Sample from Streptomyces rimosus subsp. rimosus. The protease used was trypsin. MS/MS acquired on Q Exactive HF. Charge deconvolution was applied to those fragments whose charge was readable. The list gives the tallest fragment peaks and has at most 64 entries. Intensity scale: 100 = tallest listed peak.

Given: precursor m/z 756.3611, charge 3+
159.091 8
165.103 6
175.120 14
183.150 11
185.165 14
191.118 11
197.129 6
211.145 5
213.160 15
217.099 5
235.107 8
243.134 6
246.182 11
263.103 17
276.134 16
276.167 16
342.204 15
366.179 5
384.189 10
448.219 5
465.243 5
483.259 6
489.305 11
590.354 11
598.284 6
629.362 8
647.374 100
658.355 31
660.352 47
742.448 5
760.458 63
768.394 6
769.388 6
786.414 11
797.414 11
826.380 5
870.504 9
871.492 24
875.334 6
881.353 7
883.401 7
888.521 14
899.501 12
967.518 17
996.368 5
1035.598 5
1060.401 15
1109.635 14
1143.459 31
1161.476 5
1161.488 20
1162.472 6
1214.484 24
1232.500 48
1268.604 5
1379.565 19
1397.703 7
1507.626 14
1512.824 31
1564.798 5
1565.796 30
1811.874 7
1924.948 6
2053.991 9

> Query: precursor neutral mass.
Neutral mass = 3 × (m/z − 1.00728) = 2266.061 Da.

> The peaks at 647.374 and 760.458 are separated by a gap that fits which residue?
Spacing 113.084 -> leucine or isoleucine (L/I), residue mass 113.084.

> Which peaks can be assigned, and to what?
246.18 y2 +VK; 489.31 y5 +GSV; 590.35 y6 +T; 647.37 y7 +G; 760.46 y8 +I; 888.52 y9 +Q; 263.10 b2 +FD; 875.33 b7; 1232.50 b12; 1379.57 b13 +F; 1507.63 b14 +Q; 629.36 y7-H2O; 742.45 y8-H2O; 870.50 y9-H2O; 871.49 y9-NH3; 1143.46 b11-H2O; 1214.48 b12-H2O; 235.11 a2; 276.13 int FQ; 448.22 int TAFQ; 159.09 W immonium

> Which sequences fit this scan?
FDSSWDHGGATAFQIGTGSVVK, firm

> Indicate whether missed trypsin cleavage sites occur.
There are none.

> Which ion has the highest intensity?
Peak m/z 647.374 -> y7: the last 7 residues (GTGSVVK), charge 1+.